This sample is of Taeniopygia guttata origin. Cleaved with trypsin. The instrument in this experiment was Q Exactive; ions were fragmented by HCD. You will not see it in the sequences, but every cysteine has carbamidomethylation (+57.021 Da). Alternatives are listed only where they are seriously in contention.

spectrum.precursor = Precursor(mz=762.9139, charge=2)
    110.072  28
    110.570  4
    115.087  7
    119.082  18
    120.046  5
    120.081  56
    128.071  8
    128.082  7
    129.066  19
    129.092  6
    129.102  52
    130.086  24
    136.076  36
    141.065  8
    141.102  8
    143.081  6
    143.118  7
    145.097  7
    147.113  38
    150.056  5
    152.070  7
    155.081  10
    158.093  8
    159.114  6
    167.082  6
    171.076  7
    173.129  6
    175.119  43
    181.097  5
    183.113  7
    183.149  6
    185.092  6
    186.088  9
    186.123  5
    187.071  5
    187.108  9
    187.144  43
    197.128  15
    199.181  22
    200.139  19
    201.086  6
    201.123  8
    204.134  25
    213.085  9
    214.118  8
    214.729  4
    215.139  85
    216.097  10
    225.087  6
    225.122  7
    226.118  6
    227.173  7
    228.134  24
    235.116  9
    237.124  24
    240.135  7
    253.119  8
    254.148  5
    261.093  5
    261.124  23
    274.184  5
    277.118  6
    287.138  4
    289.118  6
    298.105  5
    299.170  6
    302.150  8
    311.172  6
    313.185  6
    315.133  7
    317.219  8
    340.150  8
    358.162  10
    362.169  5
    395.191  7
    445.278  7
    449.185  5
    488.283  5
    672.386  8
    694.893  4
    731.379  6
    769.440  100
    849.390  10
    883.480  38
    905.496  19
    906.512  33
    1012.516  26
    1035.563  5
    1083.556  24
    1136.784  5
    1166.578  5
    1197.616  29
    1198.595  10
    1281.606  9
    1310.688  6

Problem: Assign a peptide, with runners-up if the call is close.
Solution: TLINAENPPMAVVR
Chance of being right: 99%

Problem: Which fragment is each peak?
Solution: y1-NH3 at 158.09 | y1 at 175.12 | a2 at 187.14 | b2-H2O at 197.13 | b2 at 215.14 | y2 at 274.18 | internal-INA at 299.17 | y6 at 672.39 | y7 at 769.44 | y8 at 883.48 | y9 at 1012.52 | y10 at 1083.56 | y11 at 1197.62 | y12 at 1310.69

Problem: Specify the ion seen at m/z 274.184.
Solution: m/z: 274.184 | Ion: y2 | Description: the last 2 residues (VR), charge 1+

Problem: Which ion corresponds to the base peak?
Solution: The peak at m/z 769.440 comes from y7, that is, the last 7 residues (PPMAVVR), charge 1+.